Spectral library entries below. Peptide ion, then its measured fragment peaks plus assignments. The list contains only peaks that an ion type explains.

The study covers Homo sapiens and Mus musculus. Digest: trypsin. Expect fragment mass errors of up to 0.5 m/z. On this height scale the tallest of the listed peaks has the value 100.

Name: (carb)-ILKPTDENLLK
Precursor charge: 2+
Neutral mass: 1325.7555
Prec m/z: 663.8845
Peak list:
mz: 487.2 intensity: 4 annotation: y4, mz: 529.5 intensity: 25 annotation: y9^2, mz: 616.2 intensity: 15 annotation: y5, mz: 711.3 intensity: 8 annotation: b6, mz: 712.4 intensity: 3 annotation: b6 iso1,
mz: 714.4 intensity: 3 annotation: y6-17, mz: 911.6 intensity: 6 annotation: y8-18, mz: 929.5 intensity: 100 annotation: y8, mz: 930.5 intensity: 45 annotation: y8 iso1, mz: 954.5 intensity: 5 annotation: b8,
mz: 1057.7 intensity: 8 annotation: y9, mz: 1058.7 intensity: 3 annotation: y9 iso1
Probability correct: 0.90

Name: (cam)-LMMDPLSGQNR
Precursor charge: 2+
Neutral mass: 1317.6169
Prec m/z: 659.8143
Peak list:
mz: 274.1 intensity: 9 annotation: a2, mz: 302.2 intensity: 12 annotation: b2, mz: 400.3 intensity: 100 annotation: y3-17, mz: 417.3 intensity: 1 annotation: y3, mz: 433.3 intensity: 5 annotation: b3,
mz: 434.2 intensity: 1 annotation: b3 iso1, mz: 474.3 intensity: 7 annotation: y4, mz: 475.3 intensity: 2 annotation: y4 iso1, mz: 548.2 intensity: 22 annotation: b4, mz: 549.3 intensity: 5 annotation: b4 iso1,
mz: 561.3 intensity: 10 annotation: y5, mz: 650.8 intensity: 8 annotation: precursor-18^2, mz: 758.5 intensity: 4 annotation: b6, mz: 759.4 intensity: 2 annotation: b6 iso1, mz: 771.5 intensity: 38 annotation: y7,
mz: 772.5 intensity: 14 annotation: y7 iso1, mz: 845.5 intensity: 4 annotation: b7, mz: 886.5 intensity: 23 annotation: y8, mz: 887.5 intensity: 10 annotation: y8 iso1, mz: 1000.5 intensity: 2 annotation: y9-17,
mz: 1017.6 intensity: 49 annotation: y9, mz: 1018.5 intensity: 21 annotation: y9 iso1, mz: 1030.5 intensity: 2 annotation: b9, mz: 1148.6 intensity: 3 annotation: y10, mz: 1149.8 intensity: 1 annotation: y10 iso1
Probability correct: 0.85